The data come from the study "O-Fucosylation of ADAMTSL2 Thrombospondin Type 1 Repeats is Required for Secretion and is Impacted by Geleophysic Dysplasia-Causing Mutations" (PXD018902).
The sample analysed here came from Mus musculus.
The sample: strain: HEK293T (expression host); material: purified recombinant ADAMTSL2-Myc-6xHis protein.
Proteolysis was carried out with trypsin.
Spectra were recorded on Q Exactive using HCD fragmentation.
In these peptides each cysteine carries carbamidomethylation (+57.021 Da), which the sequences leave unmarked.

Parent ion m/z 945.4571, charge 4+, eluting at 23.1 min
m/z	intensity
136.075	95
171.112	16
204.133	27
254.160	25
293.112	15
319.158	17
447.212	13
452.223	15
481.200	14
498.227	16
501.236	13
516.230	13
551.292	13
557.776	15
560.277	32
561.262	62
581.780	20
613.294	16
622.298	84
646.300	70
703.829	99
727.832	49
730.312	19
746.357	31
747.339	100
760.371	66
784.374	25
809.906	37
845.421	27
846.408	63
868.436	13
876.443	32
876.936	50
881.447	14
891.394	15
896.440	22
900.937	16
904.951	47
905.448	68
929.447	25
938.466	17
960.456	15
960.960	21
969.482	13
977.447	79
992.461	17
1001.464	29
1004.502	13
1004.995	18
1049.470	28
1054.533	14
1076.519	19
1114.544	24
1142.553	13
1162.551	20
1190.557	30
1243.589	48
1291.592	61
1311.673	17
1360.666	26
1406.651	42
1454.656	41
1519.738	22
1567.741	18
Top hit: NGVQAMVEFDSVQSAQRAKASLNGADIYSGCCTLK as its M+3 isotope, 35%; N(+0.98)GVQAMVEFDSVQSAQRAKASLNGADIYSGCCTLK as its M+2 isotope, 10%
The 1 Da shift has two readings: isotope or deamidation.
Fragment ions (top candidate): 136.075 imm. Y, 452.223 b5-H2O, 929.447 y17 2+, 1142.553 y21 2+, 1519.738 b29 2+